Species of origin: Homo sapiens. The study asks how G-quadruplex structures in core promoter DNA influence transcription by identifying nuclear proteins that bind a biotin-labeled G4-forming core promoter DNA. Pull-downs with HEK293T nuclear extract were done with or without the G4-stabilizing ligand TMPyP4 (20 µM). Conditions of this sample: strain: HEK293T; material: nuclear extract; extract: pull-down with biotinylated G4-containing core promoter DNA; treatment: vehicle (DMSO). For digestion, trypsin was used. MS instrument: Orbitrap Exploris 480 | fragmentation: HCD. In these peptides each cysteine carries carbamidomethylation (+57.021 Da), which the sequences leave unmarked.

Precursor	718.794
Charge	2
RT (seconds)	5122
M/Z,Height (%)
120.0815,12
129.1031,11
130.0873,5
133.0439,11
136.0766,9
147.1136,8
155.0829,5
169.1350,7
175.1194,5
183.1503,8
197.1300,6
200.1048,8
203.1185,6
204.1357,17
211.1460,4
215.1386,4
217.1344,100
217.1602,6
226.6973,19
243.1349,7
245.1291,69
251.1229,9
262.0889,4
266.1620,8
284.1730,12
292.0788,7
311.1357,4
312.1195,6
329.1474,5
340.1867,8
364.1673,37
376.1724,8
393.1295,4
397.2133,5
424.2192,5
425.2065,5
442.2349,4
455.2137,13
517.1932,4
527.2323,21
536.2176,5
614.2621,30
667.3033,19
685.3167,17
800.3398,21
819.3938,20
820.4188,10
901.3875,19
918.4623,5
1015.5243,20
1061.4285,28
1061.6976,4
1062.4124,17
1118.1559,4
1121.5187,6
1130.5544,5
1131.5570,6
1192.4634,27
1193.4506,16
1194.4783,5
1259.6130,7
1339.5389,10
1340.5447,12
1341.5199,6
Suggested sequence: PFMCTWSYCGK
Posterior probability: 99%
Modified residues: only the fixed ones; Calculated monoisotopic mass: 1435.5723 Da; Explained intensity: 58%; Backbone bonds with an ion: 10 of 10; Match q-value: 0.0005; Protein's organism: Homo sapiens; Residues the ladder does not order: none
Explained peaks: {"y1": 147.1136, "y2": 204.1357, "y3": 364.1673, "y4": 527.2323, "y5": 614.2621, "y6": 800.3398, "y7": 901.3875, "y8": 1061.4285, "y9": 1192.4634, "y10": 1339.5389, "b2": 245.1291, "b3": 376.1724, "y1-H2O": 129.1031, "y1-NH3": 130.0873, "a2": 217.1344, "internal-CT": 262.0889, "internal-MC": 292.0788, "internal-MCT": 393.1295, "immonium F": 120.0815, "immonium C(cam)": 133.0439, "immonium Y": 136.0766, "y10+i": 1340.5447}